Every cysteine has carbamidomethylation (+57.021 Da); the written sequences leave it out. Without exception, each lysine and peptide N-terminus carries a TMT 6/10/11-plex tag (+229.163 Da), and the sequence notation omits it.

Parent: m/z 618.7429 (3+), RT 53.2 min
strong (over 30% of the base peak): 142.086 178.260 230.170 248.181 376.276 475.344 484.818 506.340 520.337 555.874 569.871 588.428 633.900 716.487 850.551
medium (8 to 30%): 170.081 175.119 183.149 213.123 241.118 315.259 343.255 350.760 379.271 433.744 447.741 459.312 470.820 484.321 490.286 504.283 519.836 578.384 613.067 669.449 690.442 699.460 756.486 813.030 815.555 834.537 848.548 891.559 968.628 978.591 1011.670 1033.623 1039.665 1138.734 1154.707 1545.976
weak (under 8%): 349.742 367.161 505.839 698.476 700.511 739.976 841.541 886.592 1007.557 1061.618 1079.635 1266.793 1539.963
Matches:
1. IKGPNAVQLVK (prob. 99%)
Matched intensity: 58%
Bonds covered: 9 of 10
Neutral mass: 1853.207 Da
Order taken from the database: P4-N5
Interpreted peaks: 230.170 (tag ion), 315.259 (a1), 343.255 (b1), 350.760 (b2++), 376.276 (y1), 379.271 (b3++), 475.344 (y2), 484.818 (b5++), 520.337 (b6++), 569.871 (b7++), 588.428 (y3), 613.067 (p-NH3+++), 633.900 (b8++), 690.442 (b9++), 698.476 (y4-H2O), 699.460 (y4-NH3), 700.511 (b2), 716.487 (y4), 739.976 (b10++), 756.486 (y10++), 815.555 (y5), 886.592 (y6), 968.628 (b5), 1011.670 (a6), 1039.665 (b6), 1138.734 (b7), 1154.707 (y9), 1266.793 (b8)

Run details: Source organism: Cricetulus griseus. Sample details: tmt channels: CHO-K1-IgG cells, CHL-YN-IgG cells, lung tissue (triplicates); fraction: 23. For digestion, trypsin was used. MS2 spectra: HCD, acquired on Orbitrap Fusion Lumos.